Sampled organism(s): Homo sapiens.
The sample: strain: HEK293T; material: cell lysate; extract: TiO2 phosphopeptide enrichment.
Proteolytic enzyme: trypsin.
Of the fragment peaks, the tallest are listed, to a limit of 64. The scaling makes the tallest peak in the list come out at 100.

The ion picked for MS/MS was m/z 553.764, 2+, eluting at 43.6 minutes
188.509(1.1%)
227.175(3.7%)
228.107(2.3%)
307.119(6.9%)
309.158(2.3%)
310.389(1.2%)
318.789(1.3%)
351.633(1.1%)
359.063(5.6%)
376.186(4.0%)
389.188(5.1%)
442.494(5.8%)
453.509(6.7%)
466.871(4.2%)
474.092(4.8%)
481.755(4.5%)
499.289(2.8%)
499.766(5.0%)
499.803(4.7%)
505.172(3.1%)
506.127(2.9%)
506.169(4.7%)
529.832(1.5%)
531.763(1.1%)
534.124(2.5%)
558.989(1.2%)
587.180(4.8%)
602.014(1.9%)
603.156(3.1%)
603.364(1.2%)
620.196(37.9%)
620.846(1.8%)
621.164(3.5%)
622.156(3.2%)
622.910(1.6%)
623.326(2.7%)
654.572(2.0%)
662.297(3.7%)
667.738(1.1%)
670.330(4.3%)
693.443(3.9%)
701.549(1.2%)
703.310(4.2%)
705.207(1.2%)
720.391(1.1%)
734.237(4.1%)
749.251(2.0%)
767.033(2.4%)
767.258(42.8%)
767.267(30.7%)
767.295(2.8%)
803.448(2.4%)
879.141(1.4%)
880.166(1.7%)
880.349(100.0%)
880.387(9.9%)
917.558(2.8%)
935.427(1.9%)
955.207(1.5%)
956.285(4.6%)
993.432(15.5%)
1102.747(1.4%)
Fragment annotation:
* 505.172 = y3 +Y(+79.97)DK
* 620.196 = y4 +D
* 767.267 = y5 +F
* 880.349 = y6 +L
* 993.432 = y7 +L
* 227.175 = b2 +LL
* 749.251 = y5-H2O
* 359.063 = int DY(+79.97)
* 376.186 = int LFD
* 474.092 = int DY(+79.97)D
* 621.164 = int FDY(+79.97)D
Candidate peptides:
#1 LLLFDY(+79.97)DK, probability 0.99
PTMs: phosphorylation on Y6 | Chemical formula: C50H76N9O17P | Theoretical neutral mass: 1105.5097 Da | Explained intensity: 52% | Cleavages seen: 5 of 7 | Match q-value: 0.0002 | Protein match: Ubiquitin-like modifier-activating enzyme 5 (UBA5, Q9GZZ9) | Organism: Homo sapiens | Precursor neutral mass: 1105.513 Da | Stretches of unproven order: Y6-K8